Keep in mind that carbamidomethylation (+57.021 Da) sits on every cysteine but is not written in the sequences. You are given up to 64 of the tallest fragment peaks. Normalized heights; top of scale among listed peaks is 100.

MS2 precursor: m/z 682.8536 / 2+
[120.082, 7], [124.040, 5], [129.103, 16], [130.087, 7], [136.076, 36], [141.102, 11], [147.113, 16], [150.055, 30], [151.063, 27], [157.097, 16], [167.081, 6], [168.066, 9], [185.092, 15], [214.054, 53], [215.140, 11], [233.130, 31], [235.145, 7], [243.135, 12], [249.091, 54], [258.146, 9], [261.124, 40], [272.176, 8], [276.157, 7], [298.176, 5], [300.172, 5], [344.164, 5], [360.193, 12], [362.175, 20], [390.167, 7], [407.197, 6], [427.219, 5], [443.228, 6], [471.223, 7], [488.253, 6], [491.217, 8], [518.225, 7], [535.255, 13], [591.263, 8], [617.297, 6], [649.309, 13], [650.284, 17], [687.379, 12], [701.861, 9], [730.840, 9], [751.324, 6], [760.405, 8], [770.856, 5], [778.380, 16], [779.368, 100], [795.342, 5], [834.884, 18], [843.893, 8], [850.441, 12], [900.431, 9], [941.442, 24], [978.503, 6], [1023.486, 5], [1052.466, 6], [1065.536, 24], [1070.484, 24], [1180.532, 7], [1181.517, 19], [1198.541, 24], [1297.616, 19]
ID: LWSQYGVDQIR
Confidence in the match: good
Lower-ranked matches: nothing close
Modifications: none | Formula: C62H93N17O18 | Theoretical neutral mass: 1363.6884 Da | Precursor error: +3.1 ppm | Intensity explained: 11% | Order taken from the database: L1-W2, G6-R11
What each peak is:
- y6+, 687.379
- y7+, 850.441
- y8+, 978.503
- y9+, 1065.536
- b2+, 300.172
- a2+, 272.176
- immonium Y, 136.076
Probable second peptide in the scan: TM(ox)LEPYVQEYKDQMEK (3+), giving y1+ 147.113, b2+ 249.091, y2+ 276.157, b3+ 362.175, y3+ 407.197, b4+ 491.217, y4+ 535.255, y5+ 650.284, y6+ 778.380, y7+ 941.442, y8+ 1070.484, y9+ 1198.541, y10+ 1297.616

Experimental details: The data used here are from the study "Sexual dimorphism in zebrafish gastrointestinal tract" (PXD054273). The biological source of the sample is Danio rerio. Experimental condition: material: gastrointestinal tract. Proteolytic enzyme: trypsin. Setup: Q Exactive HF, HCD.